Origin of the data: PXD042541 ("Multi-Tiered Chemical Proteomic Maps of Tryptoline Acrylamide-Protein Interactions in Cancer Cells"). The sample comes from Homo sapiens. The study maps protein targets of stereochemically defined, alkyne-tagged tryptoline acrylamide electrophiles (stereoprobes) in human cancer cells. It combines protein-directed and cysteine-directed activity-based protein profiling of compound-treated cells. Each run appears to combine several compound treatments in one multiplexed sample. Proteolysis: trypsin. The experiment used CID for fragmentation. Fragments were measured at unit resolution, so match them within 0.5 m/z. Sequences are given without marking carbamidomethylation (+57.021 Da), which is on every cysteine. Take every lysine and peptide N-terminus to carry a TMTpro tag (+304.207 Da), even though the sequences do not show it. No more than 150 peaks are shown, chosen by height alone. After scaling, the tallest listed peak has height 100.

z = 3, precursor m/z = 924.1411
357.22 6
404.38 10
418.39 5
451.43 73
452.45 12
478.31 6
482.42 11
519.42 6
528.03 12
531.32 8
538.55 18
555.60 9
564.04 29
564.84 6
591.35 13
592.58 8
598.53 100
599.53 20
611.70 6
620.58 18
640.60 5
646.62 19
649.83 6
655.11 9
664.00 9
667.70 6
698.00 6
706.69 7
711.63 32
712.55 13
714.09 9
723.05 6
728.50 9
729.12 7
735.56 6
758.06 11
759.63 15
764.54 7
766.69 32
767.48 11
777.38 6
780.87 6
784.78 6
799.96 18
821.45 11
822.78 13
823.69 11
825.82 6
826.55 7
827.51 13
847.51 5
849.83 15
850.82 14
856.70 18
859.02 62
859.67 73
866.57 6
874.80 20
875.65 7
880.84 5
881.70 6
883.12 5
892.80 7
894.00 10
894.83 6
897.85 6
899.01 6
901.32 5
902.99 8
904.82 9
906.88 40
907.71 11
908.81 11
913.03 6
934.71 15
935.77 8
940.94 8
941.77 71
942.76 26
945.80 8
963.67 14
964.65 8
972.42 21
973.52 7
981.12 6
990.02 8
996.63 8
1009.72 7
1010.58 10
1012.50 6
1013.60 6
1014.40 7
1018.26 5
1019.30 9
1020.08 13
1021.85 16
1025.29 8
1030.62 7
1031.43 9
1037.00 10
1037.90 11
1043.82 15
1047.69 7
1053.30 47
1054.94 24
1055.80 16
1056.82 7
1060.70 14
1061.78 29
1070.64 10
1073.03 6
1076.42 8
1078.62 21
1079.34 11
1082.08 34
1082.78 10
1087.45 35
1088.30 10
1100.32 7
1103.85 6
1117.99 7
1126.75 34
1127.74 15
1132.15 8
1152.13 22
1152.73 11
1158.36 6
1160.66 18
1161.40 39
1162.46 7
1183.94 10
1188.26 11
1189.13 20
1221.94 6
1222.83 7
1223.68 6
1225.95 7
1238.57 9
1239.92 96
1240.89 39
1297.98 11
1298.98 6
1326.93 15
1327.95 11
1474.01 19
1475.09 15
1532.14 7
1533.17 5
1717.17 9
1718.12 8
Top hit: no reliable match
Precursor neutral mass: 2769.401 Da